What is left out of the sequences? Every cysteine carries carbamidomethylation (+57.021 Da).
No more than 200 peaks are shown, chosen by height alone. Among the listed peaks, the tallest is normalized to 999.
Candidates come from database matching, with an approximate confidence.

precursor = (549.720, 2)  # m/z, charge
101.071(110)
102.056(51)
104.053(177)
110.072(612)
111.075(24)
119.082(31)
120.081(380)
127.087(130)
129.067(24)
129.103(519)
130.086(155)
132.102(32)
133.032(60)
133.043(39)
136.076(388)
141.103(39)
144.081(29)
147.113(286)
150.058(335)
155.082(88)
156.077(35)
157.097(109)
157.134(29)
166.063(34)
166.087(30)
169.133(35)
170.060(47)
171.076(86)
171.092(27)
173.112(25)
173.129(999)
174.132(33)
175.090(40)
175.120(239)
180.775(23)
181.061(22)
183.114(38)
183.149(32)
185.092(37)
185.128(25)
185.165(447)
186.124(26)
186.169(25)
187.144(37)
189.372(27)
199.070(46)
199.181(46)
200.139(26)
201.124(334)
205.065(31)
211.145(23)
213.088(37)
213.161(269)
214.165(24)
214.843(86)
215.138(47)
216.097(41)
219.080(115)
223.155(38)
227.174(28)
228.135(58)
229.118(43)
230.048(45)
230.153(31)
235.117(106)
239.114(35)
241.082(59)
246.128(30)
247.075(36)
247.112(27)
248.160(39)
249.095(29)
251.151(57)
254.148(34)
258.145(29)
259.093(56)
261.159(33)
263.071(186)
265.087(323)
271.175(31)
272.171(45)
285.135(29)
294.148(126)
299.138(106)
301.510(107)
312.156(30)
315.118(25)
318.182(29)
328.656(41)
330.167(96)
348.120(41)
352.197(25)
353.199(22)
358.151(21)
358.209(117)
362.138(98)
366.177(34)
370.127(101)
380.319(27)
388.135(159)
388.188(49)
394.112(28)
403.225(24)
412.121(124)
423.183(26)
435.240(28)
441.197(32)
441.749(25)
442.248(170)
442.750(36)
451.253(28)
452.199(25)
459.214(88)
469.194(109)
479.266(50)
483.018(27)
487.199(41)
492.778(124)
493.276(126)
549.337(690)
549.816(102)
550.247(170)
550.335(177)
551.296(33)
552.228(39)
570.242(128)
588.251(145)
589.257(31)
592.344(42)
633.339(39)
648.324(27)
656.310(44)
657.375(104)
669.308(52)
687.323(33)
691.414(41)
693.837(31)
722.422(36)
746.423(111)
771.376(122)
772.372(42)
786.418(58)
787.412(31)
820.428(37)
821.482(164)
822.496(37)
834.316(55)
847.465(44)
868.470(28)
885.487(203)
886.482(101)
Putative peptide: TVEEEVM[+15.9949]DM, 0.99
PTMs: oxidation on M7
Chemical formula: C43H71N9O20S2
Calculated monoisotopic mass: 1097.4257 Da
Share of listed intensity explained: 25%
Bond coverage: 7 of 8
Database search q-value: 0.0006
From protein: GPN-loop GTPase 2 (GPN2, A0A8V0YKD1)
Residues: 305-313
Protein's organism: Gallus gallus
Ions assigned: 150.058 y1 +M, 265.087 y2 +D, 412.121 y3 +M[+15.9949], 201.124 b2 +TV, 330.167 b3 +E, 459.214 b4 +E, 588.251 b5 +E, 687.323 b6 +V, 247.075 y2-H2O, 394.112 y3-H2O, 834.316 y7-CH4SO, 183.114 b2-H2O, 312.156 b3-H2O, 441.197 b4-H2O, 570.242 b5-H2O, 669.308 b6-H2O, 173.129 a2, 362.138 internal-VM[+15.9949]D, 370.127 internal-EEE-H2O, 388.135 internal-EEE, 102.056 imm(E), 104.053 imm(M), 174.132 a2 iso1, 589.257 b5 iso1

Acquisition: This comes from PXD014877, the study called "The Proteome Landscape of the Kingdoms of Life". Sample conditions: organism: Gallus gallus; fraction: high-pH fraction 7. Digestion protease: trypsin. The measurements used Q Exactive as the mass spectrometer and HCD for fragmentation.